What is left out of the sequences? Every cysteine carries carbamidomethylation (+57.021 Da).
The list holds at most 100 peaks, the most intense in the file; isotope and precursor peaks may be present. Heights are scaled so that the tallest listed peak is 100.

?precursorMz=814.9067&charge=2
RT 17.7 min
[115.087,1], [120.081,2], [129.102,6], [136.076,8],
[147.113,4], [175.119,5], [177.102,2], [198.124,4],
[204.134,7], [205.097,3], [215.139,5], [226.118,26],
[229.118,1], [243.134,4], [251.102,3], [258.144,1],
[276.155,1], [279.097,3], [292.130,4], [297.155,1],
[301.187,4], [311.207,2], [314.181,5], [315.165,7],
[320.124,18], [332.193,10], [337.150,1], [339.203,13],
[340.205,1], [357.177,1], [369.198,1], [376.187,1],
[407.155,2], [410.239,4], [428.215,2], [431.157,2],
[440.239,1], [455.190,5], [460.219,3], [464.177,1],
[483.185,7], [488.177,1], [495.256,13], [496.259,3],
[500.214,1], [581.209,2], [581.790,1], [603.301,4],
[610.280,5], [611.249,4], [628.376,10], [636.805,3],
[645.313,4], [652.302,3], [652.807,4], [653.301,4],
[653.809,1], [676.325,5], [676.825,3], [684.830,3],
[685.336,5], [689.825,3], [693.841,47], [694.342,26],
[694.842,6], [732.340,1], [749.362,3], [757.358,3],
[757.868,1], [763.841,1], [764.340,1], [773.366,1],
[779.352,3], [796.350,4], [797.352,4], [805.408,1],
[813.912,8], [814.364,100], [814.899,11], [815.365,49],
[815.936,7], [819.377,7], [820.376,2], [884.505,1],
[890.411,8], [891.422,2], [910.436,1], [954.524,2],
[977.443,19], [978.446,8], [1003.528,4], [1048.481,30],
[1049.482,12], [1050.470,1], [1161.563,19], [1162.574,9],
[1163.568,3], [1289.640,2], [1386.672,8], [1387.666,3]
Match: LEPQIASASEYAHRG
Probability correct: 0.99
Elemental formula: C70H109N21O24; Bonds covered: 11 of 14; From protein: Perilipin-3 (PLIN3, O60664); Protein positions: 85-99; Organism: Homo sapiens; Residues whose order the peaks leave open: L1-E2, H13-G15
Assigned peaks:
immonium Y 136.076
int PQ-CO 198.124
a2 215.139
int PQ 226.118
b2 243.134
int PQI 339.203
int PQI isotope 340.205
y3 369.198
int PQIA 410.239
y4 440.239
y5 603.301
y12-NH3^2 636.805
y12^2 645.313
y13-H2O^2 684.830
y13-NH3^2 685.336
y13^2 693.841
y13^2 isotope 694.342
y13^2 2nd isotope 694.842
y6 732.340
y14-H2O^2 749.362
precursor^2 814.899
y7 819.377
y7 isotope 820.376
y8 890.411
y9 977.443
y9 isotope 978.446
y10 1048.481
y10 isotope 1049.482
y11 1161.563
y11 isotope 1162.574
y11 2nd isotope 1163.568
y12 1289.640
y13 1386.672
y13 isotope 1387.666

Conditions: Taxonomy: Homo sapiens. Sample details: run type: fraction series; strain: MHCC97H; material: cells; health: hepatocellular carcinoma; method: Q Exactive, data-dependent LC-MS/MS; fraction: fraction 23. Peptide fragmentation: HCD.